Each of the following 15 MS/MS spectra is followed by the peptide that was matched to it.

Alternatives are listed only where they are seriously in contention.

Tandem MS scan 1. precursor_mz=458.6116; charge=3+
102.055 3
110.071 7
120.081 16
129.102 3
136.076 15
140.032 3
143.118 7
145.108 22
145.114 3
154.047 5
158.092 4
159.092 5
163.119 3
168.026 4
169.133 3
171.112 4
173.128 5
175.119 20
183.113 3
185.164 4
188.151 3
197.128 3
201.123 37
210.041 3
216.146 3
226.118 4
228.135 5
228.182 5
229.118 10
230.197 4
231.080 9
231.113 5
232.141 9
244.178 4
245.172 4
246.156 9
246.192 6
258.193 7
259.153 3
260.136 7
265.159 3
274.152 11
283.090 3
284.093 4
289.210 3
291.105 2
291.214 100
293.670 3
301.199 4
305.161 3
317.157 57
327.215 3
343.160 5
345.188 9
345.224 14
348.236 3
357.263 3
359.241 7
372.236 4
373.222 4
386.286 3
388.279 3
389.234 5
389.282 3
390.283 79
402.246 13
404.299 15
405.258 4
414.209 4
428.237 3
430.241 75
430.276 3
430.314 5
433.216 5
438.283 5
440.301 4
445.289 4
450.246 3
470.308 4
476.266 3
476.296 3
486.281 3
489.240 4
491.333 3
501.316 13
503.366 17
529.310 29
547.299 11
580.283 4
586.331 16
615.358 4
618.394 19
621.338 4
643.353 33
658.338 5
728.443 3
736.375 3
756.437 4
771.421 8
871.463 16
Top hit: (+144.10)-GDLVGGLDIVK(+144.10)
Certainty: near certain
Mass error: -2.9 ppm | Matched intensity: 59% | Cleavages seen: 9 of 10 | Protein match: Glutaredoxin-3 (Glrx3, Q9CQM9) | Observed mass: 1372.813 Da
Ion assignments:
143.118,int. GL-28
145.108,tag ion
171.112,int. GL
201.123,int. DL-28
228.135,int. GGL
229.118,int. DL
291.214,y1
317.157,b2
343.160,int. GGLD
390.283,y2
402.246,a3
430.241,b3
501.316,a4
503.366,y3
529.310,b4
586.331,b5
615.358,a6
618.394,y4
643.353,b6
728.443,a7
756.437,b7
871.463,b8

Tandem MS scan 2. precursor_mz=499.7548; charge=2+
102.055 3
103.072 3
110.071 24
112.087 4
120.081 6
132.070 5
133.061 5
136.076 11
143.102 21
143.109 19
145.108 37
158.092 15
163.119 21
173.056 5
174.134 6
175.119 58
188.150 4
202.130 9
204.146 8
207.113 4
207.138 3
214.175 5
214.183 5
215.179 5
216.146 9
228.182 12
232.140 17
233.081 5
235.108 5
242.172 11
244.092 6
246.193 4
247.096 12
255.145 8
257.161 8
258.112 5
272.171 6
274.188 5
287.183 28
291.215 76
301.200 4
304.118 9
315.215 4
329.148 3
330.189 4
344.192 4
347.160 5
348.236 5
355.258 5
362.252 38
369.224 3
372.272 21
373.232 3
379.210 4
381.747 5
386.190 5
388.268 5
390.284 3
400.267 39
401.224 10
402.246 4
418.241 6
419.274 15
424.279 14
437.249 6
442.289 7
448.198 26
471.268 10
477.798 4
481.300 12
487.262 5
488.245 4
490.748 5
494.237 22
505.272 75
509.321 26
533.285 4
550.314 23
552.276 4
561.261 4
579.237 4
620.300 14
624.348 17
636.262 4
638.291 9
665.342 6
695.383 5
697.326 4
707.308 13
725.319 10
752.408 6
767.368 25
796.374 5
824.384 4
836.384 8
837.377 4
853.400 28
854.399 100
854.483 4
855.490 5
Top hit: (+144.10)-SFDSGSVR
Certainty: near certain
Mass error: -0.0 ppm | Matched intensity: 29% | Cleavages seen: 7 of 7 | Protein match: Interferon regulatory factor 6 (Irf6, P97431) | Observed mass: 997.495 Da
Ion assignments:
112.087,imm. R-17
120.081,imm. F
145.108,tag ion
158.092,y1-17
175.119,y1
204.146,a1
232.140,b1
257.161,y2-17
274.188,y2
344.192,y3-17
379.210,b2
418.241,y4
487.262,y5-18
488.245,y5-17
490.748,precursor-18(2+)
494.237,b3
505.272,y5
620.300,y6
638.291,b5
697.326,a6
707.308,b6-18
725.319,b6
767.368,y7
824.384,b7

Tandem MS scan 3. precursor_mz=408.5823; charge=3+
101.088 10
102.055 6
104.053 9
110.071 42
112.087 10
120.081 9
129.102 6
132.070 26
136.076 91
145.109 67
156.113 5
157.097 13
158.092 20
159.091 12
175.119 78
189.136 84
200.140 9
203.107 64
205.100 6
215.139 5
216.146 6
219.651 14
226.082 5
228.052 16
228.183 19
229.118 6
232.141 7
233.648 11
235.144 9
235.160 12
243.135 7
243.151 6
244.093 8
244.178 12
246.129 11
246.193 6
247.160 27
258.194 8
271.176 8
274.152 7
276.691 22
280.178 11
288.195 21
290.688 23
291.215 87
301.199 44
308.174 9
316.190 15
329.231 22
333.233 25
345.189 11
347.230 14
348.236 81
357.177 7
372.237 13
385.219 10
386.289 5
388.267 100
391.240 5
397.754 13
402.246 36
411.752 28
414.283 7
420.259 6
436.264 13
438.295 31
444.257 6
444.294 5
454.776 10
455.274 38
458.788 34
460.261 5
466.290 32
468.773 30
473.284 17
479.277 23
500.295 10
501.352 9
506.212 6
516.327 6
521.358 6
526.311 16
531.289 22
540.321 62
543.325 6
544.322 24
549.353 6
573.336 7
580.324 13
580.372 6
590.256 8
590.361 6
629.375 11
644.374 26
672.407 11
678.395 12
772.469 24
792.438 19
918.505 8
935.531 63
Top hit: (+144.10)-YK(+144.10)IENIR
Certainty: near certain
Mass error: -2.2 ppm | Matched intensity: 27% | Cleavages seen: 6 of 6 | Protein match: Ubiquitin carboxyl-terminal hydrolase isozyme L5 (Uchl5, Q9WUP7) | Observed mass: 1222.725 Da
Ion assignments:
102.055,imm. E
112.087,imm. R-17
136.076,imm. Y
145.109,tag ion
158.092,y1-17
175.119,y1
271.176,y2-17
280.178,a1
290.688,b2(2+)
308.174,b1
347.230,b3(2+)
357.177,int. IEN
385.219,y3-17
402.246,y3
411.752,b4(2+)
458.788,y6(2+)
460.261,b5-17(2+)
468.773,b5(2+)
531.289,y4
580.372,b2
629.375,int. K(+144.10)IEN
644.374,y5

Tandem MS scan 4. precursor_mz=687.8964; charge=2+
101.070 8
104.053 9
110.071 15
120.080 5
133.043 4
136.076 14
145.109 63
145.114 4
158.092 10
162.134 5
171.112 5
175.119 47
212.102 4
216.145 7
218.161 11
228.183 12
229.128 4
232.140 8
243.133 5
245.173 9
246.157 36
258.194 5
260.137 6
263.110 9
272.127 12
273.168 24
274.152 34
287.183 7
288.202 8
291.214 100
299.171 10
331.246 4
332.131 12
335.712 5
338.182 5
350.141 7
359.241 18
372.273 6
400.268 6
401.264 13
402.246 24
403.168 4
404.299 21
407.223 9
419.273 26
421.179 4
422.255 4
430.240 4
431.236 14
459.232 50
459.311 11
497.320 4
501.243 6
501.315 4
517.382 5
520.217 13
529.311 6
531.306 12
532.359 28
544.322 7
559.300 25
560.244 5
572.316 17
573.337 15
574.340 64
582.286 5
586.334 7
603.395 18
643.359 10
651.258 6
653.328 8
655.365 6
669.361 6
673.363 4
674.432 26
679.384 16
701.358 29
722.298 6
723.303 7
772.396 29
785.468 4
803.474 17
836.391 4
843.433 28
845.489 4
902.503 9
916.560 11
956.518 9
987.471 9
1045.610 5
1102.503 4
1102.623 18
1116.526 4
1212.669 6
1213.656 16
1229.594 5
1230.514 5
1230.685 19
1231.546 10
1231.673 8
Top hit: (+144.10)-QGELEAALQK(+144.10)
Certainty: near certain
Mass error: +1.8 ppm | Matched intensity: 43% | Cleavages seen: 9 of 9 | Protein match: Keratin, type II cytoskeletal 7 (Krt7, Q9DCV7) | Observed mass: 1373.778 Da
Ion assignments:
101.070,imm. Q
145.109,tag ion
245.173,a1
273.168,b1
291.214,y1
401.264,y2-18
419.273,y2
431.236,a3
459.232,b3
532.359,y3
544.322,a4
572.316,b4
603.395,y4
673.363,a5
674.432,y5
679.384,precursor-17(2+)
701.358,b5
772.396,b6
785.468,y6-18
803.474,y6
843.433,b7
916.560,y7
956.518,b8
1045.610,y8
1102.623,y9

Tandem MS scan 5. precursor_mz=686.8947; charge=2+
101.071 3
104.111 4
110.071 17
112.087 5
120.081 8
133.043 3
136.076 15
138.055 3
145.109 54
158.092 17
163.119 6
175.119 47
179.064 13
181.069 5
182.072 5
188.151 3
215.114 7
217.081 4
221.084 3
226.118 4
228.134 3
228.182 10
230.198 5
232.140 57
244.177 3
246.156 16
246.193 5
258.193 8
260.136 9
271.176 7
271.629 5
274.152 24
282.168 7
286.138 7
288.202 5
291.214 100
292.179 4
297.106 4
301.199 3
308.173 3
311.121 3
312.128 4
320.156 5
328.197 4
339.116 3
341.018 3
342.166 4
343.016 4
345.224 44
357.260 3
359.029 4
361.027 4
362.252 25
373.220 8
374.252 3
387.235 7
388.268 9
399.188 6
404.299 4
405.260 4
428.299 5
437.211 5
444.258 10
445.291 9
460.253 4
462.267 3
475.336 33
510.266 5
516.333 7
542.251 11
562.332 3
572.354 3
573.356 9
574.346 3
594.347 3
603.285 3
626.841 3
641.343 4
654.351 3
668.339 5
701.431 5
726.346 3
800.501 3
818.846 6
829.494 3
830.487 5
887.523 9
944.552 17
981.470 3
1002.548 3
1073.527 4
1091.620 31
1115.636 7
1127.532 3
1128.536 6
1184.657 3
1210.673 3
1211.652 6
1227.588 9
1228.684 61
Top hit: (+144.10)-HFGSVIAQTIR
Certainty: near certain
Mass error: +0.3 ppm | Matched intensity: 24% | Cleavages seen: 7 of 10 | Protein match: FAS-associated factor 1 (Faf1, P54731) | Observed mass: 1371.775 Da
Ion assignments:
101.071,imm. Q
110.071,imm. H
112.087,imm. R-17
120.081,imm. F
145.109,tag ion
158.092,y1-17
175.119,y1
271.176,y2-17
282.168,b1
288.202,y2
654.351,b5-18
701.431,y6
800.501,y7
887.523,y8
944.552,y9
1091.620,y10

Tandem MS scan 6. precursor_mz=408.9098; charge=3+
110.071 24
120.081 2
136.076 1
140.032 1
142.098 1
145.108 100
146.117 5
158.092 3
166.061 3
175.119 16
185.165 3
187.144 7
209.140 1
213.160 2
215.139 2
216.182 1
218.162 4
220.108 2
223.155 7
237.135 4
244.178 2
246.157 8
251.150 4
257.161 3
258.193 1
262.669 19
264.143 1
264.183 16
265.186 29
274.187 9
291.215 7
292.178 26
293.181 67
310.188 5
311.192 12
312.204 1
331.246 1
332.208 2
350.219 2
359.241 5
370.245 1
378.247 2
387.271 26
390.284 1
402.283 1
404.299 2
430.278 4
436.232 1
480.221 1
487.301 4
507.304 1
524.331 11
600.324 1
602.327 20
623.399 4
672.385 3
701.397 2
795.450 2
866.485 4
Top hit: (+144.10)-TLAGDVHIVR
Certainty: near certain
Mass error: -2.6 ppm | Matched intensity: 55% | Cleavages seen: 9 of 9 | Protein match: Vacuolar protein sorting-associated protein 29 (Vps29, Q9QZ88) | Observed mass: 1223.708 Da
Ion assignments:
110.071,imm. H
145.108,tag ion
158.092,y1-17
175.119,y1
218.162,a1
246.157,b1
257.161,y2-17
262.669,y4(2+)
274.187,y2
312.204,y5(2+)
331.246,a2
350.219,int. VHI
359.241,b2
370.245,y3-17
387.271,y3
402.283,a3
430.278,b3
487.301,b4
507.304,y4-17
524.331,y4
602.327,b5
623.399,y5
701.397,b6
795.450,y7
866.485,y8

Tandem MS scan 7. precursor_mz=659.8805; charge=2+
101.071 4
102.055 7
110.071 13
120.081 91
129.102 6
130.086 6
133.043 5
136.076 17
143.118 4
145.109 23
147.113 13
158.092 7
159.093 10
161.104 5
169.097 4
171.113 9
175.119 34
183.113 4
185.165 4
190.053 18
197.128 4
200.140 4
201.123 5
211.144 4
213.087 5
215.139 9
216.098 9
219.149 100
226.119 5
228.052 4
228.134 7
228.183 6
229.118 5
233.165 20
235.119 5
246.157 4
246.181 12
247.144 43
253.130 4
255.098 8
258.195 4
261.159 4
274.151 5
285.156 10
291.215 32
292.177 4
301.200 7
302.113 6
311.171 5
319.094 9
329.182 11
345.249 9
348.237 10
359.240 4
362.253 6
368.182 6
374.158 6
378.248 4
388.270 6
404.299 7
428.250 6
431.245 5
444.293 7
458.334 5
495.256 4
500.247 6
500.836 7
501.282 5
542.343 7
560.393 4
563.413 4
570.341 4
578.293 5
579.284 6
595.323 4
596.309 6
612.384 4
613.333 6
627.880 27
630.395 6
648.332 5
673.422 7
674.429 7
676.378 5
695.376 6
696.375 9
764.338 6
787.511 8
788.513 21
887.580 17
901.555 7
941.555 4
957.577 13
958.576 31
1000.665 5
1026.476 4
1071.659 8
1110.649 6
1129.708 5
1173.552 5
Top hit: (+42.01)-M(+15.99)ELVEVLK(+144.10)R
Certainty: very likely
Mass error: +1.2 ppm | Matched intensity: 20% | Cleavages seen: 5 of 8 | Protein match: NADH dehydrogenase [ubiquinone] 1 alpha subcomplex subunit 12 (Ndufa12, Q7TMF3) | Observed mass: 1317.746 Da
Ion assignments:
102.055,imm. E
145.109,tag ion
158.092,y1-17
175.119,y1
190.053,b1
255.098,b2-64
319.094,b2
368.182,b3-64
444.293,y6(2+)
500.836,y7(2+)
627.880,precursor-64(2+)
788.513,y5
887.580,y6
1000.665,y7
1129.708,y8

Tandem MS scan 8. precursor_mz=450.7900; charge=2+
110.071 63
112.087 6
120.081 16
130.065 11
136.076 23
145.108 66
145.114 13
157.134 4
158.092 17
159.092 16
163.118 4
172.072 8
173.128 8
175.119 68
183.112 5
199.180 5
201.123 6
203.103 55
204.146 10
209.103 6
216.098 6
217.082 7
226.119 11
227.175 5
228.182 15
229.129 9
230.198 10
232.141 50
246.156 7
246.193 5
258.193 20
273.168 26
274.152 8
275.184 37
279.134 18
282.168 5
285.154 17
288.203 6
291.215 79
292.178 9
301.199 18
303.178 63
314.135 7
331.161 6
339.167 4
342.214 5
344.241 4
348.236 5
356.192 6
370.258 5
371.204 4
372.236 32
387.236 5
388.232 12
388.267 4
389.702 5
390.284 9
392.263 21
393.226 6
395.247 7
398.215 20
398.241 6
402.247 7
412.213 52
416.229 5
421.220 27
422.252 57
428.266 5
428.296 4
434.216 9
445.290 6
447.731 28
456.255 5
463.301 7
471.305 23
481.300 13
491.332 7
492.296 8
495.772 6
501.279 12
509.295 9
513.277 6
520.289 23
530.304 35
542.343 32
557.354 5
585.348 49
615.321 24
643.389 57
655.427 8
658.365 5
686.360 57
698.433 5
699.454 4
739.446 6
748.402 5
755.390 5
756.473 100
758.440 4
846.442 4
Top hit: (+144.10)-LIGNLAR
Certainty: near certain
Mass error: -2.2 ppm | Matched intensity: 21% | Cleavages seen: 6 of 6 | Protein match: C-1-tetrahydrofolate synthase, cytoplasmic (Mthfd1, Q922D8) | Observed mass: 899.565 Da
Ion assignments:
112.087,imm. R-17
145.108,tag ion
158.092,y1-17
175.119,y1
229.129,y2-17
230.198,a1
246.156,y2
258.193,b1
342.214,y3-17
428.296,b3
456.255,y4-17
513.277,y5-17
530.304,y5
542.343,b4
643.389,y6
655.427,b5

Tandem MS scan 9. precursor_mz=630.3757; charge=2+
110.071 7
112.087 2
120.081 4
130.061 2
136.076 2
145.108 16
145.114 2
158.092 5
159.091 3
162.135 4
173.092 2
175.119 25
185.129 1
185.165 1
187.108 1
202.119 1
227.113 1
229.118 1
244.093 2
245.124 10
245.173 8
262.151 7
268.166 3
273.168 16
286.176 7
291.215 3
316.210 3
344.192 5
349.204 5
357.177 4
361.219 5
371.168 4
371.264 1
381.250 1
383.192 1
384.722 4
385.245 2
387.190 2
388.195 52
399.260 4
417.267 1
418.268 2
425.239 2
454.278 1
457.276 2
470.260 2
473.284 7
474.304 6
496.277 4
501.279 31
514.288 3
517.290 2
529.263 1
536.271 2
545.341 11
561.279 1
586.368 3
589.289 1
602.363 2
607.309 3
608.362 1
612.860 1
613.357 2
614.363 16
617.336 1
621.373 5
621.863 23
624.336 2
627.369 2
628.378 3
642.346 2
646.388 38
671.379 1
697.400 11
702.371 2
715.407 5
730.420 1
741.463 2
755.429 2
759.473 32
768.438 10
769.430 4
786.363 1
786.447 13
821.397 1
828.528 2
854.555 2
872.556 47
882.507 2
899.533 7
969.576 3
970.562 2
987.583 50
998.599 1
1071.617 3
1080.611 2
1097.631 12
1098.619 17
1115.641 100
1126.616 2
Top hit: (+144.10)-QDLITALVSR
Certainty: near certain
Mass error: +0.1 ppm | Matched intensity: 67% | Cleavages seen: 9 of 9 | Protein match: Cation channel sperm-associated protein 4 (Catsper4, Q8BVN3) | Observed mass: 1258.737 Da
Ion assignments:
112.087,imm. R-17
145.108,tag ion
158.092,y1-17
173.092,int. TA
175.119,y1
185.129,int. AL
187.108,int. VS
229.118,int. DL
245.124,y2-17
245.173,a1
262.151,y2
268.166,int. ITA-18
273.168,b1
286.176,int. ITA
344.192,y3-17
361.219,y3
371.168,b2-17
385.245,int. TALV
388.195,b2
399.260,int. LITA
457.276,y4-17
473.284,a3
474.304,y4
501.279,b3
545.341,y5
586.368,a4
614.363,b4
621.373,precursor-18(2+)
621.863,precursor-17(2+)
628.378,y6-18
646.388,y6
697.400,b5-18
715.407,b5
741.463,y7-18
759.473,y7
768.438,b6-18
786.447,b6
872.556,y8
882.507,b7-17
899.533,b7
969.576,y9-18
970.562,y9-17
987.583,y9
998.599,b8

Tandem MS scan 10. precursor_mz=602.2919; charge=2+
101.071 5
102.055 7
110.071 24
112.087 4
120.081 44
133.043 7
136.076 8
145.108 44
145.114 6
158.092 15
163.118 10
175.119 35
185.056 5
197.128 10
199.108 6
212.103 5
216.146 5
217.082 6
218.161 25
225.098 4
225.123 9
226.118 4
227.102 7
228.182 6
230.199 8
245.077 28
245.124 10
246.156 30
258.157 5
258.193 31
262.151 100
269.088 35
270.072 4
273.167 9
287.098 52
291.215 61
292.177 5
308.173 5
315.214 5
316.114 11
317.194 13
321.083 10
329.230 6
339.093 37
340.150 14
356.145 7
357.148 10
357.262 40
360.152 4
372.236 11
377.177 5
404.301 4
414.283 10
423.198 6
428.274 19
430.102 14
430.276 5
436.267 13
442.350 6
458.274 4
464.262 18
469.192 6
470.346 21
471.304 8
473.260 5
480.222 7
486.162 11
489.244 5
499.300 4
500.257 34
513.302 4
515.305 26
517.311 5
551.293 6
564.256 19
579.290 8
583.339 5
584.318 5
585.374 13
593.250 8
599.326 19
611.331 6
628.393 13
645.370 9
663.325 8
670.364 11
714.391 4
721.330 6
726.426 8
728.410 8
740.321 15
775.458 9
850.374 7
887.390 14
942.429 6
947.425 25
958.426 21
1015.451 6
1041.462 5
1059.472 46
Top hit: (+144.10)-TAFFSEDSR
Certainty: near certain
Mass error: +0.2 ppm | Matched intensity: 32% | Cleavages seen: 7 of 8 | Protein match: Cadherin-1 (Cdh1, P09803) | Observed mass: 1202.569 Da
Ion assignments:
102.055,imm. E
112.087,imm. R-17
120.081,imm. F
145.108,tag ion
158.092,y1-17
175.119,y1
218.161,a1
245.124,y2-17
246.156,b1
262.151,y2
317.194,b2
360.152,y3-17
377.177,y3
436.267,a3
464.262,b3
583.339,a4
593.250,y5
611.331,b4
740.321,y6
887.390,y7
942.429,b7
958.426,y8

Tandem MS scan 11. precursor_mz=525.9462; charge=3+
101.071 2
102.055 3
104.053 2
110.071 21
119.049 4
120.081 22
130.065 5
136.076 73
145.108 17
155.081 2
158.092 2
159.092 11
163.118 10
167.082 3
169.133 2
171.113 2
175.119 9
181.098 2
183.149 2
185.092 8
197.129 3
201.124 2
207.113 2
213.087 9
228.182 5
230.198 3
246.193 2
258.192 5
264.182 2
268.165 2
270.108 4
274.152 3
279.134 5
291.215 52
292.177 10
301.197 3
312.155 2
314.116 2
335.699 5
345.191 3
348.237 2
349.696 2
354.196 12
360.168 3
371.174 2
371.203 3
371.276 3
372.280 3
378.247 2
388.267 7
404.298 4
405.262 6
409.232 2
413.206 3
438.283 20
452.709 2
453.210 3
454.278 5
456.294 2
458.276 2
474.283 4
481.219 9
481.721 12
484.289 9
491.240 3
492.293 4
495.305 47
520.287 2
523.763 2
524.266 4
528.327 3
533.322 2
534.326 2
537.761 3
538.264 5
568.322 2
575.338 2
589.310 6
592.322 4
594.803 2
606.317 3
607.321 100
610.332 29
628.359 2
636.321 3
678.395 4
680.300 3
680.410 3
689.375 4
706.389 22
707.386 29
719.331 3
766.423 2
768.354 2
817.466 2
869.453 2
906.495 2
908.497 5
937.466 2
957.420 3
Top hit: (+144.10)-FLSDVYPDGFK(+144.10)
Certainty: near certain
Mass error: -3.6 ppm | Matched intensity: 65% | Cleavages seen: 10 of 10 | Protein match: Propionyl-CoA carboxylase alpha chain, mitochondrial (Pcca, Q91ZA3) | Observed mass: 1574.817 Da
Ion assignments:
120.081,imm. F
136.076,imm. Y
145.108,tag ion
185.092,int. PD-28
201.124,int. LS
213.087,int. PD
264.182,a1
270.108,int. PDG
291.215,y1
292.177,b1
345.191,y5-18(2+)
354.196,y5(2+)
405.262,b2
438.283,y2
474.283,b3-18
492.293,b3
495.305,y3
589.310,b4-18
592.322,y4-18
607.321,b4
610.332,y4
678.395,a5
689.375,y5-18
706.389,b5
707.386,y5
869.453,b6

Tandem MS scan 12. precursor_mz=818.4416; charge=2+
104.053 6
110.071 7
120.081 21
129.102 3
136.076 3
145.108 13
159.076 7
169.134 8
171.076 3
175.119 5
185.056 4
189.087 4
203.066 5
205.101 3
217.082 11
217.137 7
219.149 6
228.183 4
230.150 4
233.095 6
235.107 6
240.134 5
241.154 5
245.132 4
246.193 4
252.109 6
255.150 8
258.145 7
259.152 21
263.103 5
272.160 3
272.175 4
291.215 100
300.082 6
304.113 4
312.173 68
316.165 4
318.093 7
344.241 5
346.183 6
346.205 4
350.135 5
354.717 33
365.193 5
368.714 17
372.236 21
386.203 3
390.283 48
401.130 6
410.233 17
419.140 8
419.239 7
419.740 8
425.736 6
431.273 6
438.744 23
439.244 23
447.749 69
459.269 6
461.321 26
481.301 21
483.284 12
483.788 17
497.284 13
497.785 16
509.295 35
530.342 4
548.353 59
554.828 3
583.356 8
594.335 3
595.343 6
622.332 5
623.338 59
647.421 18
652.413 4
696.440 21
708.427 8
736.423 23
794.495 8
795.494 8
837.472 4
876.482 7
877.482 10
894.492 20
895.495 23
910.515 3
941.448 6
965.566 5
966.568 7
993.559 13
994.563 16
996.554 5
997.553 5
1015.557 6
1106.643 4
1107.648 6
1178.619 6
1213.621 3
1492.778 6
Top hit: (+144.10)-LNHNLYEVMSK(+144.10)
Certainty: very likely
Mass error: -0.5 ppm | Matched intensity: 26% | Cleavages seen: 5 of 10 | Protein match: Bridging integrator 2 (Bin2, D3Z6Q9) | Observed mass: 1634.869 Da
Ion assignments:
104.053,imm. M
110.071,imm. H
136.076,imm. Y
145.108,tag ion
291.215,y1
344.241,a2
365.193,int. HNL
368.714,b5(2+)
372.236,b2
481.301,a3
509.295,b3
595.343,a4
623.338,b4
708.427,a5
736.423,b5

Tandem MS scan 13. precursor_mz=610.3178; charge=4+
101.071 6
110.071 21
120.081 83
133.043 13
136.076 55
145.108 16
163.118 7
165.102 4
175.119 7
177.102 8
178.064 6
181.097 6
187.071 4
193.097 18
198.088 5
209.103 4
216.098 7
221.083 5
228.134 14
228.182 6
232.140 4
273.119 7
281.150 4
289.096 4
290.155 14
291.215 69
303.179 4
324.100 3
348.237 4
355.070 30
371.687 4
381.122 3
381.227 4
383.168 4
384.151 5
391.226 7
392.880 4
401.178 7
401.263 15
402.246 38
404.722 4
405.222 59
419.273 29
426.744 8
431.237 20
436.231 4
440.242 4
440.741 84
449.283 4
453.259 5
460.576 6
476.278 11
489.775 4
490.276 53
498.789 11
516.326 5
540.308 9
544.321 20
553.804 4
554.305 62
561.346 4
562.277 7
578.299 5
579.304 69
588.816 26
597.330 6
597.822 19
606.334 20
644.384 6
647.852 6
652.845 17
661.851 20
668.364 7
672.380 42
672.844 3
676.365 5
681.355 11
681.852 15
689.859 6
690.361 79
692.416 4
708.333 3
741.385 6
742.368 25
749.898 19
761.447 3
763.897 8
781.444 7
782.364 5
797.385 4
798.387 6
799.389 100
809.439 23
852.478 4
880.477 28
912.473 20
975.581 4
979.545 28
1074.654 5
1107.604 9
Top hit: (+144.10)-SAQLQHAVQSQGFIGYC(+57.02)QK(+144.10)
Certainty: near certain
Mass error: +0.2 ppm | Matched intensity: 80% | Cleavages seen: 18 of 18 | Protein match: Protein transport protein Sec31A (Sec31a, Q3UPL0) | Observed mass: 2437.242 Da
Ion assignments:
101.071,imm. Q
110.071,imm. H
120.081,imm. F
133.043,imm. C(cam)
136.076,imm. Y
145.108,tag ion
198.088,int. QS-18
209.103,int. HA
216.098,int. QS
228.134,int. VQ
232.140,b1
273.119,int. SQG
289.096,int. C(+57.02)Q
290.155,y3(2+)
291.215,y1
303.179,b2
324.100,int. YC(+57.02)
371.687,y4(2+)
381.122,int. GYC(+57.02)
401.178,int. QSQG
401.263,y2-18
402.246,y2-17
405.222,b6(2+)
419.273,y2
431.237,b3
436.231,int. QHAV
440.741,b7(2+)
490.276,b8(2+)
516.326,a4
544.321,b4
554.305,b9(2+)
562.277,y3-17
579.304,y3
588.816,b10-18(2+)
597.822,b10(2+)
644.384,a5
652.845,b11-18(2+)
661.851,b11(2+)
672.380,b5
681.355,b12-18(2+)
681.852,b12-17(2+)
690.361,b12(2+)
742.368,y4
763.897,b13(2+)
781.444,a6
782.364,y5-17
799.389,y5
809.439,b6
852.478,a7
880.477,b7
912.473,y6
979.545,b8
1107.604,b9

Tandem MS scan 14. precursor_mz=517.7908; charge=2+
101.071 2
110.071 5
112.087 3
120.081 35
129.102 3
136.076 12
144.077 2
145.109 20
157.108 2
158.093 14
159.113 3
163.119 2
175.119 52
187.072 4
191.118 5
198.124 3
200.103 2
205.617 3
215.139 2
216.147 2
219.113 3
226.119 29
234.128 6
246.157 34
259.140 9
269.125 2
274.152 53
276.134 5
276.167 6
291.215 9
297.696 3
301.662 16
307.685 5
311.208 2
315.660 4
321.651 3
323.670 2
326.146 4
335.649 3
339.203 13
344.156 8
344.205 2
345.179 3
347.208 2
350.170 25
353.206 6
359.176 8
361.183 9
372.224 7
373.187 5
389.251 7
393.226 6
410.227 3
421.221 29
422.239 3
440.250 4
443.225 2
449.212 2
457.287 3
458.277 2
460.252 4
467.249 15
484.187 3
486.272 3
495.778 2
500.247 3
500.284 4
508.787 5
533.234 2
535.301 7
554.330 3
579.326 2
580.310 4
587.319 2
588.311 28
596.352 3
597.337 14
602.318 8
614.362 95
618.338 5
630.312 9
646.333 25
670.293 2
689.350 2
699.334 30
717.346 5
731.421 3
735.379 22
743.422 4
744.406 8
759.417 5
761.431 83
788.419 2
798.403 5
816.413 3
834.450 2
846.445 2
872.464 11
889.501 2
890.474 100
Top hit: (+144.10)-EFPQLTR
Certainty: near certain
Mass error: -0.8 ppm | Matched intensity: 56% | Cleavages seen: 5 of 6 | Protein match: NADH dehydrogenase [ubiquinone] 1 beta subcomplex subunit 2, mitochondrial (Ndufb2, Q9CPU2) | Observed mass: 1033.567 Da
Ion assignments:
101.071,imm. Q
112.087,imm. R-17
120.081,imm. F
145.109,tag ion
157.108,y1-18
158.093,y1-17
175.119,y1
198.124,int. PQ-28
215.139,int. LT
226.119,int. PQ
246.157,a1
259.140,y2-17
274.152,b1
276.167,y2
307.685,y5(2+)
339.203,int. PQL
372.224,y3-17
373.187,int. FPQ
389.251,y3
393.226,a2
421.221,b2
440.250,int. PQLT
486.272,int. FPQL
500.284,y4-17
508.787,precursor-18(2+)
596.352,y5-18
597.337,y5-17
614.362,y5
618.338,a4
646.333,b4
731.421,a5
743.422,y6-18
744.406,y6-17
759.417,b5
761.431,y6

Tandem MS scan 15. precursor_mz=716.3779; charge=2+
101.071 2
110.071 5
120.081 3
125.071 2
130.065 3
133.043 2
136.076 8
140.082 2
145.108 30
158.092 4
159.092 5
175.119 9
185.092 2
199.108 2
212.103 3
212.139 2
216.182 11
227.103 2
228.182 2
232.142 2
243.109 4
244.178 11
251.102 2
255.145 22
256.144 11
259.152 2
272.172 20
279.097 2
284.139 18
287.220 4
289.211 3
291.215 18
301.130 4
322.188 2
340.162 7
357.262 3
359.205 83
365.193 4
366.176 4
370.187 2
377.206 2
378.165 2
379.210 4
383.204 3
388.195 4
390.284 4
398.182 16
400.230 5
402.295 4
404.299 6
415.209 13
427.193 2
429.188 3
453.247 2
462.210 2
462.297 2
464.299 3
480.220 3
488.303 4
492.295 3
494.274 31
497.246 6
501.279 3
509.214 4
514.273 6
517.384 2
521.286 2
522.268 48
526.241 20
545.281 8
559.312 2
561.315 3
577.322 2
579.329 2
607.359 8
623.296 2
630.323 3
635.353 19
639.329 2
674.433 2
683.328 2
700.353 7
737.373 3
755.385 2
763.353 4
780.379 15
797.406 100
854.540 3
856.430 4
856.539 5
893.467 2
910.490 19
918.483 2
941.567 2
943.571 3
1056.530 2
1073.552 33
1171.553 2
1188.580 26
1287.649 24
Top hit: (+144.10)-VDYLPWNQPR
Certainty: near certain
Mass error: -1.1 ppm | Matched intensity: 74% | Cleavages seen: 9 of 9 | Protein match: Stabilizer of axonemal microtubules 1 (Saxo1, B1AXP3) | Observed mass: 1430.741 Da
Ion assignments:
101.071,imm. Q
136.076,imm. Y
145.108,tag ion
158.092,y1-17
159.092,imm. W
175.119,y1
216.182,a1
243.109,int. NQ
244.178,b1
251.102,int. DY-28
255.145,y2-17
256.144,int. PW-28
272.172,y2
279.097,int. DY
284.139,int. PW
301.130,int. WN
340.162,int. NQP
359.205,b2
383.204,y3-17
398.182,int. PWN
400.230,y3
429.188,int. WNQ
494.274,a3
497.246,y4-17
514.273,y4
522.268,b3
526.241,int. PWNQ
607.359,a4
623.296,int. PWNQP
635.353,b4
683.328,y5-17
700.353,y5
780.379,y6-17
797.406,y6
893.467,y7-17
910.490,y7
918.483,b6
1056.530,y8-17
1073.552,y8
1171.553,y9-17
1188.580,y9

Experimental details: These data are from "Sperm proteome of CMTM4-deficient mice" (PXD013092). The sample analysed here came from Mus musculus. The sample: material: sperm; itraq mix: Cmtm4 knockout and wild type. Enzymatic digestion was performed using trypsin. The instrument used was Q Exactive.